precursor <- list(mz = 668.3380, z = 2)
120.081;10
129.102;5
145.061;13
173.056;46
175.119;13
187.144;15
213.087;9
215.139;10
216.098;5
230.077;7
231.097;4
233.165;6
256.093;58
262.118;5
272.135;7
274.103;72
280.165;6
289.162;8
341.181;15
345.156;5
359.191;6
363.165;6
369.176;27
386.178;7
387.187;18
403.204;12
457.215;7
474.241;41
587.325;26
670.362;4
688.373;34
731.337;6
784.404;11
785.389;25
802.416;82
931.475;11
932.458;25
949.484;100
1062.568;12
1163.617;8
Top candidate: [+43.0058]-ETLFNTLANNR, probability 99%
Modified residues: carbamylation on the N-terminus
Formula: C56H90N18O20
Theoretical neutral mass: 1334.6579 Da
Error: +2.7 ppm
Matched intensity: 93%
Backbone bonds with an ion: 10 of 10
Stretches of unproven order: none
Peak identities: imm. F (120.081), a1 (145.061), b1 (173.056), y1 (175.119), internal TL-CO (187.144), internal TL (215.139), internal NT (216.098), b2-H2O (256.093), internal FN (262.118), y2-NH3 (272.135), b2 (274.103), y2 (289.162), internal FNT-H2O (345.156), a3 (359.191), internal FNT (363.165), b3-H2O (369.176), y3-NH3 (386.178), b3 (387.187), y3 (403.204), y4-NH3 (457.215), y4 (474.241), y5 (587.325), y6-H2O (670.362), y6 (688.373), b6-H2O (731.337), y7-H2O (784.404), y7-NH3 (785.389), y7 (802.416), y8-H2O (931.475), y8-NH3 (932.458), y8 (949.484), y9 (1062.568), y10 (1163.617)

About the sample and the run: The biological source of the sample is Homo sapiens. Sample conditions: clinical group: histologically normal; time: adult; material: CD4+ T cells; extract: basic reversed-phase peptide fractionation; method: basic reversed-phase fractionation, LTQ Orbitrap Elite; fraction: 21. Digestion was done with trypsin. Fragmentation method: HCD.